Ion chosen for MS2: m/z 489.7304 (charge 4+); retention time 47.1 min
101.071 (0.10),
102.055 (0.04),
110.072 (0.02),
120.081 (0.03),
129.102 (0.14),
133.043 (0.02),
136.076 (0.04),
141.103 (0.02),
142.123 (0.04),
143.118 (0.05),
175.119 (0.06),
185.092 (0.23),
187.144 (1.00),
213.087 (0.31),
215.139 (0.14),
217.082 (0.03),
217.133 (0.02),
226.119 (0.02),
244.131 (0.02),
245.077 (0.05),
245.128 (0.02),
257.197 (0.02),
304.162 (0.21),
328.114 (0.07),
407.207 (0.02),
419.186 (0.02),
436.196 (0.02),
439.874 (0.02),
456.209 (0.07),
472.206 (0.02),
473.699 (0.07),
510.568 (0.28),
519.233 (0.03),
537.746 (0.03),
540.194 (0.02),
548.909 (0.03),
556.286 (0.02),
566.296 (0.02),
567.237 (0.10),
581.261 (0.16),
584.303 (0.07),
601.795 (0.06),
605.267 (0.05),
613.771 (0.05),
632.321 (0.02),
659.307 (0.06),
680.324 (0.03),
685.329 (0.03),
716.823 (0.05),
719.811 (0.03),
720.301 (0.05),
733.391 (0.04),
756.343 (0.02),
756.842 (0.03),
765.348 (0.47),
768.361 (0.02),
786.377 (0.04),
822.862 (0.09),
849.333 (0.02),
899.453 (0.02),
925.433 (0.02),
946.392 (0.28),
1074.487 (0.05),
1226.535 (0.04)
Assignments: 102.055 (imm E); 175.119 (y1); 185.092 (PD-28 internal); 187.144 (a2); 213.087 (PD internal); 215.139 (b2); 217.082 (ED-28 internal); 244.131 (DK internal); 245.077 (ED internal); 257.197 (KK internal); 304.162 (y2); 328.114 (DPD internal); 419.186 (y3); 436.196 (y14^4); 439.874 (y10^3); 456.209 (PDDK internal); 473.699 (y7^2); 510.568 (y12^3); 537.746 (y8^2); 540.194 (PDPDD internal); 548.909 (y13^3); 581.261 (y14^3); 584.303 (PDDKK internal); 601.795 (y9^2); 605.267 (y4); 659.307 (y10^2); 716.823 (y11^2); 720.301 (y5); 756.343 (y12-18^2); 756.842 (y12-17^2); 765.348 (y12^2); 822.862 (y13^2); 849.333 (y6); 946.392 (y7); 1074.487 (y8)
Top hit: TIPDPDDKKPEDWDER
Estimated confidence: high
Next best: none
Calculated monoisotopic mass: 1954.8908 Da; Precursor neutral mass: 1954.892 Da; Order taken from the database: T1-I2
Probable co-eluting peptide: RNGIDETIC[Carbamidomethyl]TMR, 3+, precursor 489.23. Ions: 407.207 (y3); 556.286 (b5); 567.237 (y4); 680.324 (y5); 685.329 (b6); 786.377 (b7); 899.453 (b8)

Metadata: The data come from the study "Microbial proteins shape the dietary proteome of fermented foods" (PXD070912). Sample conditions: material: tempeh; extract: SDS lysate, S-Trap tryptic peptides. Proteolysis: trypsin. Acquisition details: instrument Orbitrap Exploris 480, fragmentation HCD.